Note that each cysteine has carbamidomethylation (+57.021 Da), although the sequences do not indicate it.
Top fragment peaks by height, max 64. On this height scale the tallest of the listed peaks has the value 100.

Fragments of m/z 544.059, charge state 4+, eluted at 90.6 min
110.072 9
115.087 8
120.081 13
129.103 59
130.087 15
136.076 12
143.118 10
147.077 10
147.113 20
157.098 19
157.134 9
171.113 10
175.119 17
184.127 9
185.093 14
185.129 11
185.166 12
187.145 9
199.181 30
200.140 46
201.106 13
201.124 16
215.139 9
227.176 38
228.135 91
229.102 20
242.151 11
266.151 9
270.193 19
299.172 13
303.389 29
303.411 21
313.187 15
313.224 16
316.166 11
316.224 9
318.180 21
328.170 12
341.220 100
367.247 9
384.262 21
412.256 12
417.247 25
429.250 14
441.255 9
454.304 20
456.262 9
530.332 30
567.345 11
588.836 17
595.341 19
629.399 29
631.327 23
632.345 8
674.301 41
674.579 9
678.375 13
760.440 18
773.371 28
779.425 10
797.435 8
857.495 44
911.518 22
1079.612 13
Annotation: y1-H2O = 129.103, y1-NH3 = 130.087, y1 = 147.113, b3-H2O²⁺ = 175.119, b3²⁺ = 184.127, b2 = 270.193, y3-H2O = 313.224, b3 = 367.247, y8²⁺ = 456.262, a5 = 567.345, y11²⁺ = 588.836, b5 = 595.341, y12²⁺ = 632.345, b6-H2O = 678.375, b7-H2O = 779.425, b7 = 797.435, y8 = 911.518, y10 = 1079.612
Best hit: RLPPMTTISPPAPPKEEAIK
Confidence: probable, 90%
PTMs: none
Formula: C98H165N25O28S
Intensity explained: 23%
Bond coverage: 9 of 19

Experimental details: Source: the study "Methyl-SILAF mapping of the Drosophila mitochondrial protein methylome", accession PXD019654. Organism of origin: Drosophila melanogaster. Digestion enzyme: trypsin. How were the ions fragmented? By HCD.